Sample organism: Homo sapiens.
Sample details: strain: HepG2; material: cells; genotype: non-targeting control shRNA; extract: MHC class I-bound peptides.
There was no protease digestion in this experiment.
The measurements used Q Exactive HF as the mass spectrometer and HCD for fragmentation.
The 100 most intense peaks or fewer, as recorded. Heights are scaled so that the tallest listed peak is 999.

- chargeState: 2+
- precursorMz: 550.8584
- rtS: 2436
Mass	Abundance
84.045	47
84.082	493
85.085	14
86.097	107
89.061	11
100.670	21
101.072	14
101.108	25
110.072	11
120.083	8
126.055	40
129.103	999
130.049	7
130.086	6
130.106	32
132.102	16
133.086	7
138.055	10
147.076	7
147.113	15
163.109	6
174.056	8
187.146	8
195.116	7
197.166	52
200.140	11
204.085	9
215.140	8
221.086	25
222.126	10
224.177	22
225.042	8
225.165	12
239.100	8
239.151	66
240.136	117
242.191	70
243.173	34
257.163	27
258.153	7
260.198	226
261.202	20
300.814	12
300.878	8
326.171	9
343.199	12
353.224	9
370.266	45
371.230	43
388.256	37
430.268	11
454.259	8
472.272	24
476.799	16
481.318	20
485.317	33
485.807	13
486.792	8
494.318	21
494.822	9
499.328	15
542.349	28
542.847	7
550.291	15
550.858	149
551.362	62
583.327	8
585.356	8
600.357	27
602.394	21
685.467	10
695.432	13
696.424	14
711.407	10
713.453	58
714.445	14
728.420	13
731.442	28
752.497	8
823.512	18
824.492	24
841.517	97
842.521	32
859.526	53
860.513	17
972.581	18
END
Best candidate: KLKETIQKL
Assignment confidence: 0.99
Formula: C50H93N13O14
Theoretical neutral mass: 1099.6965 Da
Mass error: +5.2 ppm
Share of listed intensity explained: 51%
Bonds covered: 6 of 8
Protein: Apolipoprotein B-100 (APOB, P04114)
Organism: Homo sapiens
Peak labels: 132.102 y1+, 260.198 y2+, 388.256 y3+, 602.394 y5+, 731.442 y6+, 859.526 y7+, 430.268 y7++, 242.191 b2+, 499.328 b4+, 713.453 b6+, 841.517 b7+, 485.317 b8++, 243.173 y2-NH3+, 371.230 y3-NH3+, 585.356 y5-NH3+, 224.177 b2-H2O+, 225.165 b2-NH3+, 481.318 b4-H2O+, 695.432 b6-H2O+, 696.424 b6-NH3+, 823.512 b7-H2O+, 824.492 b7-NH3+, 476.799 b8-NH3++, 101.108 a1+, 685.467 a6+, 542.349 p-NH3++, 550.858 p++, 343.199 int(TIQ), 84.045 immonium E-H2O, 84.082 immonium K-NH3, 86.097 immonium L/I, 101.072 immonium Q, 85.085 immonium K-NH3 13C, 261.202 y2+ 13C, 542.847 p-NH3++ 13C, 551.362 p++ 13C, 842.521 b7+ 13C